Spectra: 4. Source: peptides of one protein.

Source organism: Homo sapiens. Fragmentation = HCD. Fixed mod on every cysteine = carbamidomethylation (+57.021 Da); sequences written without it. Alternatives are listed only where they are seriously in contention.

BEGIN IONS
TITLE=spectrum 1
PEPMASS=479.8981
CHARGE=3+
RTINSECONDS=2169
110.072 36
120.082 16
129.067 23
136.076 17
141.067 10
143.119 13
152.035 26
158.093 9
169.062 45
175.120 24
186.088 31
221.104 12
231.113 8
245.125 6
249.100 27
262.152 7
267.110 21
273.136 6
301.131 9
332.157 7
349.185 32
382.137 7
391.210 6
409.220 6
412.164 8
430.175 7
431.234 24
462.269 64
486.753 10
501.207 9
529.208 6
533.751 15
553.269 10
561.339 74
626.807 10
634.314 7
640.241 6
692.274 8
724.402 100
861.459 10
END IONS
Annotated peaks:
y6: 724.402
y5: 561.339
y4: 462.269
b2-NH3: 169.062
imm H: 110.072
y3: 349.185
b2: 186.088
internal EH-H2O: 249.100
y7^2+: 431.234
y1: 175.120
internal EH: 267.110
imm Y: 136.076
imm F: 120.082
y10^2+: 626.807
y7: 861.459
y9^2+: 553.269
y8-H2O^2+: 486.753
a2: 158.093
internal HY: 301.131
internal DEH: 382.137
b4-H2O: 430.175
y2: 262.152
y3-NH3: 332.157
internal HY-CO: 273.136
internal FDEH: 529.208
y2-NH3: 245.125
Sequence: GQFDEHYVLSSR [99%]

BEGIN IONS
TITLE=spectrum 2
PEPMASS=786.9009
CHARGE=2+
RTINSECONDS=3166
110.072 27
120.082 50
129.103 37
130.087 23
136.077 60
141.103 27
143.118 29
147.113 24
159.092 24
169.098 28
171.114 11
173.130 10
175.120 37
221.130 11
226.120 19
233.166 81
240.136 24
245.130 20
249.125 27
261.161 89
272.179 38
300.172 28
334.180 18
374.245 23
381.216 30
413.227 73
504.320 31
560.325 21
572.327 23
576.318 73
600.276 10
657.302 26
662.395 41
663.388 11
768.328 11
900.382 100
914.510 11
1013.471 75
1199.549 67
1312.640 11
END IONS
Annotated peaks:
y7: 900.382
b2: 261.161
a2: 233.166
y8: 1013.471
y3: 413.227
y9: 1199.549
imm F: 120.082
internal IW-CO: 272.179
y1: 175.120
internal IW: 300.172
imm H: 110.072
y5: 657.302
imm W: 159.092
b3: 374.245
b4: 560.325
y6-H2O: 768.328
y10: 1312.640
y9^2+: 600.276
Sequence: FLIWINEEDHTR [99%]

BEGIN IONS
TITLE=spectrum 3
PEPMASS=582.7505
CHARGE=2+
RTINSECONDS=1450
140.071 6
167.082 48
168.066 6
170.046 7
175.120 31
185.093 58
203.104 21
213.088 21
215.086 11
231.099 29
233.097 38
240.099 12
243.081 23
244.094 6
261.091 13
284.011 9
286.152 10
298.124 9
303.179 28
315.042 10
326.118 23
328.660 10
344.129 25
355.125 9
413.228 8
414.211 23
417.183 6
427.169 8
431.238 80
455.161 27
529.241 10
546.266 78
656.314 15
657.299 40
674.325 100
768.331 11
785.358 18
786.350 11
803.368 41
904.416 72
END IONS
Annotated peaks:
y5: 674.325
y3: 431.238
y4: 546.266
y7: 904.416
y6: 803.368
y5-NH3: 657.299
a2: 233.097
y1: 175.120
internal TE: 231.099
y2: 303.179
b3-H2O: 344.129
b2-H2O: 243.081
y3-NH3: 414.211
internal TE-CO: 203.104
internal TE-H2O: 213.088
y6-H2O: 785.358
y5-H2O: 656.314
b2: 261.091
y2-NH3: 286.152
y4-NH3: 529.241
y5-H2O^2+: 328.660
y3-H2O: 413.228
internal QD: 244.094
Sequence: EMTEQDQQR [90%]

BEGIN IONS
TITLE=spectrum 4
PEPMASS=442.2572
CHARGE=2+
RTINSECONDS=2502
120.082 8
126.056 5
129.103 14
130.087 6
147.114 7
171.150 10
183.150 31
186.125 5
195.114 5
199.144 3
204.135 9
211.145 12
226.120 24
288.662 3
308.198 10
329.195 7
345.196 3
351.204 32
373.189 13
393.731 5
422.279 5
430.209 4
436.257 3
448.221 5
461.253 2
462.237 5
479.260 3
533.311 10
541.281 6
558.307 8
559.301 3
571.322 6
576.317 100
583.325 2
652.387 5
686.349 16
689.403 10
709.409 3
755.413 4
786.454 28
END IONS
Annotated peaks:
y5: 576.317
y3: 351.204
internal PL-CO: 183.150
y7: 786.454
internal PQ: 226.120
y1-H2O: 129.103
internal PQF: 373.189
internal PL: 211.145
b5: 533.311
b3: 308.198
y6: 689.403
y2: 204.135
imm F: 120.082
y1: 147.114
y1-NH3: 130.087
y2-H2O: 186.125
y7^2+: 393.731
y4-NH3: 462.237
b2: 195.114
internal PQFG: 430.209
y5^2+: 288.662
y4: 479.260
internal PLPQ: 436.257
internal PLPQF: 583.325
y4-H2O: 461.253
Sequence: PPLPQFGK [99%]

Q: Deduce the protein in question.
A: Creatine kinase S-type, mitochondrial (CKMT2, P17540).

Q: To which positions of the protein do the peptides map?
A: GQFDEHYVLSSR (153-164), EMTEQDQQR (212-220), FLIWINEEDHTR (259-270), PPLPQFGK (411-418).

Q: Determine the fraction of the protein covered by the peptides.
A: Sequence coverage is 10% (41 of 419 residues).